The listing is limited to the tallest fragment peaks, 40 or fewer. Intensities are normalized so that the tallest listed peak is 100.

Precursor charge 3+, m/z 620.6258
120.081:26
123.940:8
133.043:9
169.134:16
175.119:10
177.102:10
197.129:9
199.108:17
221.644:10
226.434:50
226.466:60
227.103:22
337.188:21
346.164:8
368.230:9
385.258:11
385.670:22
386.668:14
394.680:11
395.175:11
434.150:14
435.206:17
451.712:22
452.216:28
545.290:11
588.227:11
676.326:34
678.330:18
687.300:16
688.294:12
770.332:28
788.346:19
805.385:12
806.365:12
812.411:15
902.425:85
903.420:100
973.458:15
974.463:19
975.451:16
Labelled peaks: y1 +R = 175.119, y3 +PI = 385.258, y4 +C[Carbamidomethyl] = 545.290, y5 +M = 676.326, y6 +E = 805.385, y7 +P = 902.425, y7++ = 451.712, y8 +A = 973.458, b3 +C[Carbamidomethyl]WS = 434.150, b5 +PG = 588.227, b6 +V = 687.300, b7 +T = 788.346, y3-NH3 = 368.230, y6-NH3++ = 394.680, b7-H2O = 770.332, a1 = 133.043, y8 M+1 = 974.463
Peptide: C[Carbamidomethyl]WSPGVTVAPEMC[Carbamidomethyl]PIR
Confidence: 99%
PTMs: carbamidomethylation on C1 and carbamidomethylation on C13; Chemical formula: C80H126N22O23S3; Share of listed intensity explained: 39%; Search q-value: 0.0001; Source protein: Fibrillin-1 (FBN1, P35555); Protein positions: 365-380; Observed mass: 1858.856 Da; Order not fixed by the main ion series: C1-S3, P4-G5, P14-I15

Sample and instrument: Species sampled: Homo sapiens. Conditions of this sample: material: decellularized placental extracellular matrix. Protease: trypsin. The spectra were recorded on Orbitrap Exploris 480.